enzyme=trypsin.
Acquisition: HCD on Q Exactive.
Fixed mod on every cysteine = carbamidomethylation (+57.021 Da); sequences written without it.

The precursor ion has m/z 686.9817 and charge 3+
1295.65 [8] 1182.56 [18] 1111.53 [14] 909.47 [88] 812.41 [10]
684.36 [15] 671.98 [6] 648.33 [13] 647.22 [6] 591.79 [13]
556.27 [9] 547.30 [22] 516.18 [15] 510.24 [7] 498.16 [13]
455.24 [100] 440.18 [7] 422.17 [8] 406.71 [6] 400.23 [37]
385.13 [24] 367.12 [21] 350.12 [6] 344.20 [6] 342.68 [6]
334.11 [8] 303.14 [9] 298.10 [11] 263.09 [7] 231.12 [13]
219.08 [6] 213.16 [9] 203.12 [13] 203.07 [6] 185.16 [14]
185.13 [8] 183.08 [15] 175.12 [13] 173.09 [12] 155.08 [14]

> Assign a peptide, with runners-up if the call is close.
EADSMMVIASDPGAHFPQR [fairly confident]

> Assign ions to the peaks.
int PG = 155.08, a2 = 173.09, y1 = 175.12, b2-H2O = 183.08, int IA = 185.13, int VI-CO = 185.16, int DS = 203.07, int MV-CO = 203.12, int VI = 213.16, int SM = 219.08, int MV = 231.12, int MM = 263.09, b3-H2O = 298.10, int DSM = 334.11, y5++ = 342.68, int MVI = 344.20, int SMM = 350.12, b4-H2O = 385.13, y3 = 400.23, y7++ = 406.71, y8++ = 455.24, int HFPQ = 510.24, b5-H2O = 516.18, y4 = 547.30, y10++ = 556.27, y11++ = 591.79, b6-H2O = 647.22, y12++ = 648.33, y5 = 684.36, y7 = 812.41, y8 = 909.47, y10 = 1111.53, y11 = 1182.56, y12 = 1295.65

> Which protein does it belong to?
Formylmethanofuran dehydrogenase subunit B (DNK57_03445, A0A842YQB5, Methanothermobacter thermautotrophicus), residues 334 to 352; number of other genes with the same peptide: 1.

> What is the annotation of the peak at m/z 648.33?
m/z 648.33, ion y12++, the last 12 residues (IASDPGAHFPQR), charge 2+.